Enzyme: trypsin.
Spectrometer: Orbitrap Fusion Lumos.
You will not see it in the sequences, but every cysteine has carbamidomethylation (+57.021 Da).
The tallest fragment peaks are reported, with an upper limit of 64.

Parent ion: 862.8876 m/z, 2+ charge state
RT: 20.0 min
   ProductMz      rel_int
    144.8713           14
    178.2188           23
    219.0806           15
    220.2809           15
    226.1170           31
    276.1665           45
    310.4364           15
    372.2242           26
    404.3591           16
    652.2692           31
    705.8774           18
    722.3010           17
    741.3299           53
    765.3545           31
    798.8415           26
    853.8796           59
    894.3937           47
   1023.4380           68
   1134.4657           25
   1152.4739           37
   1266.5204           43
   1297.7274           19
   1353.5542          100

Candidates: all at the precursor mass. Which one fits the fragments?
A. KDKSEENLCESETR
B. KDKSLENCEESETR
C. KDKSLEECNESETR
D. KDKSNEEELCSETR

The answer is D.

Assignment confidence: 99%
Peak identities: b2-H2O (226.1170) | y2 (276.1665) | b3 (372.2242) | y5 (652.2692) | y12 2+ (741.3299) | y6 (765.3545) | y13 2+ (798.8415) | prec-H2O 2+ (853.8796) | y7 (894.3937) | y8 (1023.4380) | y9-H2O (1134.4657) | y9 (1152.4739) | y10 (1266.5204) | y11 (1353.5542)